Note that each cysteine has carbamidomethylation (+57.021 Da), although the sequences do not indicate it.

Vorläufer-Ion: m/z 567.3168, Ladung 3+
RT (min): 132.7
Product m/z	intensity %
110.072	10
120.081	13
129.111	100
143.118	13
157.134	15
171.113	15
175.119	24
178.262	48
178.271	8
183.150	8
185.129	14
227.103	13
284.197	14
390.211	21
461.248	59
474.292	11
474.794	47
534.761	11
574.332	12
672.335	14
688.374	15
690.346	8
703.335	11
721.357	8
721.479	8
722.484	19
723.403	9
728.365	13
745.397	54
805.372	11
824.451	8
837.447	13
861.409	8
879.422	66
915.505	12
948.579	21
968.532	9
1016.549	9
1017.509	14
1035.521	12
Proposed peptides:
- VALLSAETGIGNIASQR [99%]
PTMs: none
Mass error: +1.2 ppm
Matched intensity: 34%
Backbone bonds with an ion: 10 of 16
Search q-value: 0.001
From protein: Acetyltransferase protein (RHE_CH00294, Q2KDH0)
Residues the ladder does not order: V1-A2, L4-E7, G9-I10, S15-Q16
Marked peaks: 143.12 (a2), 171.11 (b2), 175.12 (y1), 284.20 (b3), 390.21 (y3), 461.25 (y4), 574.33 (y5), 688.37 (y6), 728.37 (y7-NH3), 745.40 (y7), 824.45 (b9-H2O), 915.51 (y9), 1016.55 (y10)

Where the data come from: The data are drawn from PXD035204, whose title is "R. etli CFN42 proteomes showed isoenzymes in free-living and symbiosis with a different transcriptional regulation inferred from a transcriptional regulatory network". The sample was prepared from Rhizobium etli CFN 42. Sample conditions: strain: CFN42; material: free-living cells; setting: free-living culture; time: 6 h growth; medium: minimal medium with ammonium chloride and succinate. For digestion, trypsin was used. The instrument was LTQ, and the fragmentation method was HCD.